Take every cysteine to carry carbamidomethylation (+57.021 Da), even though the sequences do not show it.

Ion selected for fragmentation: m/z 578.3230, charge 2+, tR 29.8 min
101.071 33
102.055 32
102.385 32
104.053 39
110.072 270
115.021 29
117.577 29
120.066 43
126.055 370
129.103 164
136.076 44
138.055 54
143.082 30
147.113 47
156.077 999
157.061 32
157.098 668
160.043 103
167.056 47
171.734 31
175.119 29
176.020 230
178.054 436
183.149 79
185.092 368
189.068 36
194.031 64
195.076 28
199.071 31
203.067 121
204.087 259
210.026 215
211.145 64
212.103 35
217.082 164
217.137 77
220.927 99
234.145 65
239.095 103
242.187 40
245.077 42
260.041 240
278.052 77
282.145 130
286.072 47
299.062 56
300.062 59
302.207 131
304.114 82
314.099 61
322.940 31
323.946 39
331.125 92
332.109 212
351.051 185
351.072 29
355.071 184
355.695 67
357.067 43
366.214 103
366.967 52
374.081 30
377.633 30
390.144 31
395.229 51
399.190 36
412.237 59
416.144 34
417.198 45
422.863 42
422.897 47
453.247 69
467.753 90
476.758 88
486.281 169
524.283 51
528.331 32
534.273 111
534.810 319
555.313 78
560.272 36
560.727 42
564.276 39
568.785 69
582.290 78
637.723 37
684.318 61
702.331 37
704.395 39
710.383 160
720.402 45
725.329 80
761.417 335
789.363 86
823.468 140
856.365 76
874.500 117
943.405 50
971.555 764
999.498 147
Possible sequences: {"SPPLGGAQTISK": "99%"}
Mods: none
Theoretical neutral mass: 1154.6295 Da
Precursor error: +1.7 ppm
Cleavages seen: 7 of 11
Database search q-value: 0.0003
Protein match: Friend leukemia integration 1 transcription factor (FLI1, Q01543)
Location: 241-252
Marked peaks: 101.071 = imm(Q), 129.103 = y1-H2O, 147.113 = y1, 157.098 = a2, 185.092 = b2, 234.145 = y2, 282.145 = b3, 395.229 = b4, 486.281 = y10^2, 524.283 = int. PLGGAQ, 534.810 = y11^2, 704.395 = y7, 761.417 = y8, 874.500 = y9, 971.555 = y10

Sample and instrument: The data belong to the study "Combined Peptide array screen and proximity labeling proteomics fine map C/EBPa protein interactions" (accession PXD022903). Sample: Homo sapiens. Conditions of this sample: strain: NB4; material: cells; extract: neutravidin pulldown of biotinylated proteins; method: BioID, label-free DDA, Q Exactive HF-X. Digest: trypsin. The method of fragmentation was HCD.